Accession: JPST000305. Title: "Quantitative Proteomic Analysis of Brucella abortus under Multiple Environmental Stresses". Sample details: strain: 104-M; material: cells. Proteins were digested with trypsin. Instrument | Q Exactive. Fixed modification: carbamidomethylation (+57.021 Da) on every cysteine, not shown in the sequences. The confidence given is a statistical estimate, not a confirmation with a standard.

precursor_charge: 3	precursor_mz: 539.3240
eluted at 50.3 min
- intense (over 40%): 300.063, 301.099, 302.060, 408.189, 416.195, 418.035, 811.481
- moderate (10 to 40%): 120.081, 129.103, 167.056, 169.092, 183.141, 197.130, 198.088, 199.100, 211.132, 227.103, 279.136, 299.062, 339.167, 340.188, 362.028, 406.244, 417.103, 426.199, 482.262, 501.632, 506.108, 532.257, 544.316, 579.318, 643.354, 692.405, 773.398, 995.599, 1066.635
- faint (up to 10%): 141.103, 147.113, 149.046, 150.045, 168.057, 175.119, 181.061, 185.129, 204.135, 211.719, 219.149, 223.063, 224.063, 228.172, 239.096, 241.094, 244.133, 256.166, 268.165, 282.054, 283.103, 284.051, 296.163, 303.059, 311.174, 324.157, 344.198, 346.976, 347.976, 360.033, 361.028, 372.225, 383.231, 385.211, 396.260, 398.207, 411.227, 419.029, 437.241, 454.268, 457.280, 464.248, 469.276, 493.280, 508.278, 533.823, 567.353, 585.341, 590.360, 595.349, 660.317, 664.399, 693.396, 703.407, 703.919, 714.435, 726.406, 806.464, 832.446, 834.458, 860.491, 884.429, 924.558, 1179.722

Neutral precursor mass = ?
Result 1614.950 Da; calc: (m/z − 1.00728) × 3.

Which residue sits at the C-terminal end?
R = arginine.

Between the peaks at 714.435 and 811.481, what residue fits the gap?
The spacing comes out at 97.046. That corresponds to proline (P), residue mass 97.053.

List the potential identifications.
LPPELAAIPAVKPGSR [secure, 99%]

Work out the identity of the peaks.
175.119 [y1] | 544.316 [y5] | 714.435 [y7] | 811.481 [y8] | 406.244 [y8²⁺] | 924.558 [y9] | 995.599 [y10] | 1066.635 [y11] | 533.823 [y11²⁺] | 1179.722 [y12] | 590.360 [y12²⁺] | 703.407 [y14²⁺] | 469.276 [y14³⁺] | 501.632 [y15³⁺] | 437.241 [b4] | 692.405 [b7] | 454.268 [y9-NH3²⁺]
Likely interfering peptide: MKPVFLQLQCAPGK, charge 3, m/z 539.63; its peaks: 147.113 [y1] | 204.135 [y2] | 372.225 [y4] | 532.257 [y5] | 660.317 [y6] | 773.398 [y7]